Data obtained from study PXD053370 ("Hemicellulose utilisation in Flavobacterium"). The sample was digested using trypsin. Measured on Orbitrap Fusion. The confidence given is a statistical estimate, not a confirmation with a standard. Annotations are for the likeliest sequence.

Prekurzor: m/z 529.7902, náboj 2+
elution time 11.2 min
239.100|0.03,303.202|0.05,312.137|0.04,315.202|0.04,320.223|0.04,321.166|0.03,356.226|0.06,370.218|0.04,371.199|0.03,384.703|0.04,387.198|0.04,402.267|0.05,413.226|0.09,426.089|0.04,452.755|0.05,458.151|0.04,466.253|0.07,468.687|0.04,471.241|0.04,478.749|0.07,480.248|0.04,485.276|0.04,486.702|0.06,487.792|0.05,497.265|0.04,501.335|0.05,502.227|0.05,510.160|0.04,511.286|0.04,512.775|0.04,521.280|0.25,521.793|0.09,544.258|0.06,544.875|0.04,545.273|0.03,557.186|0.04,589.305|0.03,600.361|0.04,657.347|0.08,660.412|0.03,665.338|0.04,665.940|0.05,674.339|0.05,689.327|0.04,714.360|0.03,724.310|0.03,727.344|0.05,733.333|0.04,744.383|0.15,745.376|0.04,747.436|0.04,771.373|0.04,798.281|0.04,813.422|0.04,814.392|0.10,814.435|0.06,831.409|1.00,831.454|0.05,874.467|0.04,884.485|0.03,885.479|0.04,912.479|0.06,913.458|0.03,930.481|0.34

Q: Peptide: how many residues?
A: A total of 9 residues.

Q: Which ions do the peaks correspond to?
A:
y_3	413.226
y_4	544.258
y_5	657.347
y_6	744.383
y_7	831.409
y_8	930.481
b_3	315.202
y_6-NH3	727.344
y_7-NH3	814.392
y_8-H2O	912.479
y_8-NH3	913.458
precursor-NH3^2	521.280

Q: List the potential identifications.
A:
#1 KVSSLMTHR, almost certain, 99%

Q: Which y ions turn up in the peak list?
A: y3, y4, y5, y6, y7 and y8.

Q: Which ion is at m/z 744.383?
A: You are looking at y_6 at m/z 744.383, which corresponds to the last 6 residues (SLMTHR), charge 1+.